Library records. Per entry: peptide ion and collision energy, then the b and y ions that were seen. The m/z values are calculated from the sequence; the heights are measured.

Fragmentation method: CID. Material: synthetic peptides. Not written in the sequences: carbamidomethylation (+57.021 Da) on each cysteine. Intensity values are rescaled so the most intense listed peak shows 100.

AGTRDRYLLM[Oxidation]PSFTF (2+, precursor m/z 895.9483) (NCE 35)
267.13  2 y2
386.21  12 b4
414.20  7 y3
467.25  3 b8++
501.23  100 y4
501.24  100 b5
523.79  13 b9++
597.31  25 b10++
598.29  61 y5
645.83  3 y10++
645.83  3 b11++
657.34  22 b6
689.35  8 b12++
703.34  8 y11++
745.32  13 y6
762.89  12 b13++
781.40  43 y12++
813.41  41 b14++
820.41  6 b7
858.41  4 y7
860.43  11 y14++
933.49  11 b8
971.49  2 y8
1046.57  16 b9
1134.55  6 y9
1193.61  9 b10
1290.66  59 y10
1290.66  59 b11
1377.69  1 b12
1405.68  7 y11
1524.76  1 b13
1561.78  1 y12
1625.81  1 b14

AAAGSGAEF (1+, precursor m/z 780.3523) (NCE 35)
271.14  1 b4
295.13  4 y2
358.17  5 b5
366.17  3 y3
415.19  7 b6
423.19  4 y4
486.23  25 b7
510.22  7 y5
567.24  34 y6
615.27  100 b8
638.28  60 y7
709.32  1 y8

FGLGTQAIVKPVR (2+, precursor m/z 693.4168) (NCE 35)
205.10  1 b2
274.19  1 y2
318.18  2 b3
356.25  3 y6++
371.24  31 y3
375.20  2 b4
476.25  5 b5
499.34  45 y4
506.32  8 y9++
508.30  3 b10++
534.83  23 y10++
591.37  27 y11++
598.40  49 y5
604.31  57 b6
606.36  9 b12++
619.88  17 y12++
675.35  100 b7
711.49  35 y6
782.52  42 y7
788.43  8 b8
887.50  14 b9
910.58  31 y8
1011.63  9 y9
1015.59  7 b10
1068.65  11 y10
1181.74  1 y11
1211.71  5 b12
1238.76  1 y12

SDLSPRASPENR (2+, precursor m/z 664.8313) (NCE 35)
203.07  1 b2
289.16  13 y2
316.15  1 b3
337.17  1 y6++
403.18  1 b4
407.71  1 b8++
415.22  1 y7++
418.20  1 y3
463.74  3 y8++
500.24  1 b5
507.26  1 y9++
515.26  2 y4
520.75  1 b10++
563.80  100 y10++
577.78  1 b11++
602.29  1 y5
621.32  1 y11++
656.34  12 b6
673.33  2 y6
727.37  1 b7
814.41  2 b8
829.43  1 y7
911.46  1 b9
926.48  1 y8
1013.51  1 y9
1040.50  15 b10
1126.60  1 y10
1154.54  2 b11

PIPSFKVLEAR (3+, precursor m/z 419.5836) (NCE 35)
175.12  1 y1
211.14  16 b2
244.65  1 y4++
246.16  5 y2
294.18  1 y5++
308.20  1 b3
335.70  1 b6++
358.23  1 y6++
375.20  2 y3
385.23  1 b7++
395.23  1 b4
431.76  1 y7++
441.78  1 b8++
475.28  1 y8++
488.28  2 y4
506.30  2 b9++
523.80  100 y9++
542.30  1 b5
580.35  1 y10++
587.35  2 y5
670.39  1 b6
715.45  1 y6
769.46  1 b7
862.51  1 y7
949.55  1 y8

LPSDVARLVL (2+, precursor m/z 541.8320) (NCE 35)
211.14  7 b2
231.17  3 y2
298.18  1 b3
335.73  1 y6++
344.25  1 y3
370.21  4 b7++
393.25  1 y7++
413.20  12 b4
426.75  27 b8++
436.76  1 y8++
476.28  100 b9++
485.29  90 y9++
500.36  6 y4
512.27  8 b5
571.39  19 y5
583.31  2 b6
670.46  10 y6
739.41  6 b7
785.49  6 y7
852.49  16 b8
872.52  26 y8
951.56  7 b9
969.57  5 y9

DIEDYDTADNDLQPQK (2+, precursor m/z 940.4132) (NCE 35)
275.17  1 y2
358.16  2 b3
372.22  74 y3
473.19  4 b4
479.24  1 y8++
500.28  10 y4
565.28  1 y10++
613.37  5 y5
636.25  6 b5
704.32  2 y12++
728.39  7 y6
751.28  7 b6
761.84  1 y13++
826.36  6 y14++
842.44  10 y7
852.33  10 b7
882.90  1 y15++
923.36  23 b8
957.46  24 y8
1028.50  17 y9
1038.39  5 b9
1129.55  17 y10
1152.43  4 b10
1244.58  18 y11
1267.46  4 b11
1380.54  17 b12
1407.64  4 y12
1508.60  100 b13
1522.67  4 y13
1605.66  1 b14
1651.71  1 y14
1733.71  4 b15

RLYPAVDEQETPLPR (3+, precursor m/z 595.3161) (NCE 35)
175.12  3 y1
217.13  1 b3++
241.66  13 y4++
270.19  2 b2
272.17  36 y2
292.18  9 y5++
301.18  1 b5++
350.71  8 b6++
356.70  2 y6++
385.26  4 y3
408.22  7 b7++
420.73  6 y7++
433.26  21 b3
472.75  18 b8++
482.31  77 y4
485.25  7 y8++
530.31  3 b4
536.77  28 b9++
542.77  10 y9++
583.36  84 y5
601.30  17 b10++
601.35  17 b5
651.82  100 b11++
676.35  7 y12++
700.35  40 b12++
700.41  40 b6
712.40  28 y6
756.89  83 b13++
757.88  9 y13++
805.41  8 b14++
815.44  16 b7
840.46  16 y7
944.48  14 b8
969.50  1 y8
1072.54  5 b9
1084.53  3 y9
1201.58  2 b10
1302.63  3 b11

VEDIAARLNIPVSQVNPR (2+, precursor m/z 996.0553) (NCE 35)
344.15  1 b3
386.21  1 y3
457.23  1 b4
485.28  1 y4
505.29  1 y9++
528.27  1 b5
548.31  1 b10++
562.31  1 y10++
599.30  1 b6
613.34  1 y5
646.37  1 b12++
689.89  1 b13++
696.91  2 y12++
700.37  4 y6
732.43  2 y13++
755.40  5 b7
767.94  6 y14++
799.44  1 y7
803.45  1 b15++
824.49  100 y15++
868.49  2 b8
882.00  59 y16++
896.49  41 y8
946.52  1 y17++
982.53  4 b9
1009.58  7 y9
1095.62  16 b10
1123.62  12 y10
1192.67  1 b11
1236.71  18 y11
1291.74  5 b12
1378.77  2 b13
1392.81  1 y12
1463.84  1 y13
1506.83  2 b14
1534.88  1 y14
1605.90  3 b15
1647.97  1 y15
1719.94  9 b16
1816.99  1 b17